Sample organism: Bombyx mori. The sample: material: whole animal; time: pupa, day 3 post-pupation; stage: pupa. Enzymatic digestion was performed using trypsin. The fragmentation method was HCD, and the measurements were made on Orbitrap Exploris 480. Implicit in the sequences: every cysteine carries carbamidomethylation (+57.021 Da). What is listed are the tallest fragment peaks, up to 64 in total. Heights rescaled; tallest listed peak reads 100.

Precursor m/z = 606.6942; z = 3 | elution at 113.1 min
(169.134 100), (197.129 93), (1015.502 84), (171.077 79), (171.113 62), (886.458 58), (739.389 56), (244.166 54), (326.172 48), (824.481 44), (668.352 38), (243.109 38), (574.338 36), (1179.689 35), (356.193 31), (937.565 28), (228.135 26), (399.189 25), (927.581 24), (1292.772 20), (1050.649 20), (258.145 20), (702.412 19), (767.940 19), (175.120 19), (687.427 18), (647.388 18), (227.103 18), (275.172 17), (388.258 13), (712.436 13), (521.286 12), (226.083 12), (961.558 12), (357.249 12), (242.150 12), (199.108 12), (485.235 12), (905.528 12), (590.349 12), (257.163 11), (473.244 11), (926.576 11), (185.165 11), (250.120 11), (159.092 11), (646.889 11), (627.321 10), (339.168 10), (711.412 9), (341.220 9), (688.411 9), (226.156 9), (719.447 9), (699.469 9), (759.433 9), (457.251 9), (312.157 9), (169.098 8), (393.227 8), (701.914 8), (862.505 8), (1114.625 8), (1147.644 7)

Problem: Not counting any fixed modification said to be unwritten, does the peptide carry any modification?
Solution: No reportable modification.

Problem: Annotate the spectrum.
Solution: 275.172 y2, 388.258 y3, 574.338 y4, 687.427 y5, 824.481 y6, 937.565 y7, 1050.649 y8, 1179.689 y9, 590.349 y9 2+, 1292.772 y10, 646.889 y10 2+, 767.940 y12 2+, 171.113 b2, 257.163 y2-H2O, 258.145 y2-NH3, 701.914 y11-H2O 2+, 702.412 y11-NH3 2+, 759.433 y12-NH3 2+, 1114.625 b10-NH3, 356.193 int(INQ), 485.235 int(NQLE), 159.092 immonium W

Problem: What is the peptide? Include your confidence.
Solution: AVINQLEILHIWLQK
P(correct): 99%

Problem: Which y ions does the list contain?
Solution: y2, y3, y4, y5, y6, y7, y8, y9, y10 and y12.